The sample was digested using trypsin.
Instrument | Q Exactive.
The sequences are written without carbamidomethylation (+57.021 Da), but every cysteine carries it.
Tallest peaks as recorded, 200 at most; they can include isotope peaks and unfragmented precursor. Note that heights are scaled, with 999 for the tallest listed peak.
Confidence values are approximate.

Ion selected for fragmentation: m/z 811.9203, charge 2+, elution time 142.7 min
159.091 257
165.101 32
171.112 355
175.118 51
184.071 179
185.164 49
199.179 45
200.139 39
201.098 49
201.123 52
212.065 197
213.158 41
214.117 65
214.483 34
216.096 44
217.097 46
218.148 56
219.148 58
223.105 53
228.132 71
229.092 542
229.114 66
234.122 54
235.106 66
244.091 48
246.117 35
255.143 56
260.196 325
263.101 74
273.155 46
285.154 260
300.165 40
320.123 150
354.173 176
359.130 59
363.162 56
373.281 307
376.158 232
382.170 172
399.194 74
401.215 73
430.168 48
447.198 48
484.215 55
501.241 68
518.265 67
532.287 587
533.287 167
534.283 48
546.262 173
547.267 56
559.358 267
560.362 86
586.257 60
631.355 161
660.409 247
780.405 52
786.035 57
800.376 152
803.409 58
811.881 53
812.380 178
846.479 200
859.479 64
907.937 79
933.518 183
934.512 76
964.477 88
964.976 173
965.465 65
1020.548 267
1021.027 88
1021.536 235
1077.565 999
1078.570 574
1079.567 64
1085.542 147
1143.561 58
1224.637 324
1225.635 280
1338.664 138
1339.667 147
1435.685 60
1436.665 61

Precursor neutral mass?
1621.826 Da [(m/z − 1.00728) × 2].

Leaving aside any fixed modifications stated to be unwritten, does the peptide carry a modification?
Negative.

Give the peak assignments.
mz,ion
260.196,y2
373.281,y3
559.358,y4
660.409,y5
846.479,y6
933.518,y7
1020.548,y8
1077.565,y9
1224.637,y10
1338.664,y11
171.112,b2
285.154,b3
399.194,b4
546.262,b5
1435.685,y12-NH3
382.170,b4-NH3
586.257,b6-NH3
803.409,p-NH3^2
201.098,NN-CO internal
214.117,VN internal
229.092,NN internal
376.158,NNF internal
401.215,TWL internal
159.091,immonium W
547.267,b5 iso1
560.362,y4 iso1
1078.570,y9 iso1
1079.567,y9 iso2
1225.635,y10 iso1
1339.667,y11 iso1

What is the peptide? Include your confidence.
{"AVNNFGSSWTWLIK": "firm, 99%"}

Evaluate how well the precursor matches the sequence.
Error in ppm: +0.5 (calculated m/z 811.9199).

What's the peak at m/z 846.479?
The ion observed at m/z 846.479 is y6. It represents the last 6 residues (WTWLIK), charge 1+.

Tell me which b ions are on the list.
b2, b3, b4 and b5.